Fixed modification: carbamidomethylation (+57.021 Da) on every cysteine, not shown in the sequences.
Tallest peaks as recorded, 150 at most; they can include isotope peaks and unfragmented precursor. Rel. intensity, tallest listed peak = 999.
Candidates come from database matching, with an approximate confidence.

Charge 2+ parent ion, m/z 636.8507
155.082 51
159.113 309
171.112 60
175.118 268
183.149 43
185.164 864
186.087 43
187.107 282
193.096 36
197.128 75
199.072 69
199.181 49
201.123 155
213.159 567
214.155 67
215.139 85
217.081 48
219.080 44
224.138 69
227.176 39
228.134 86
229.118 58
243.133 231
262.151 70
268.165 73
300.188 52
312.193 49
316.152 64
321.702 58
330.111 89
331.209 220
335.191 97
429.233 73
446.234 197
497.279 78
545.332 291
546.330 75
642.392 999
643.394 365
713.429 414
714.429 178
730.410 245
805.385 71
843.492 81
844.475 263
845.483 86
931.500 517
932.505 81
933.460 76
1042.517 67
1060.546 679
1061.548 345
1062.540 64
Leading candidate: LVESMAPGIISR (prob. 99%)
Modifications: none; Molecular formula: C55H97N15O17S; Calculated mass: 1271.6908 Da; Precursor mass error: -3.1 ppm; Share of listed intensity explained: 71%; Cleavages seen: 8 of 11; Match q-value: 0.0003; Neutral mass: 1271.687 Da; Order taken from the database: L1-V2, G8-I10
Peak labels:
  155.082 PG internal
  171.112 GI internal
  175.118 y1
  185.164 a2
  199.072 ES-18 internal
  199.181 II-28 internal
  201.123 IS internal
  213.159 b2
  217.081 ES internal
  219.080 SM internal
  227.176 II internal
  229.118 VE internal
  262.151 y2
  268.165 PGI internal
  316.152 VES internal
  321.702 y6^2+
  429.233 b4
  545.332 y5
  642.392 y6
  643.394 y6 13C
  713.429 y7
  714.429 y7 13C
  844.475 y8
  845.483 y8 13C
  931.500 y9
  932.505 y9 13C
  1060.546 y10
  1061.548 y10 13C

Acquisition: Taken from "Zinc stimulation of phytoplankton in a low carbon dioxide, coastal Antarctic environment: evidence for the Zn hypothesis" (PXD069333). Sample details: organism: marine phytoplankton community (marine metagenome); material: seawater particulate biomass on GFF filter; setting: coastal Antarctic surface ocean, shipboard incubation; treatment: unamended control. Proteins were cut into peptides with trypsin. Mass spectrometer: Orbitrap Fusion.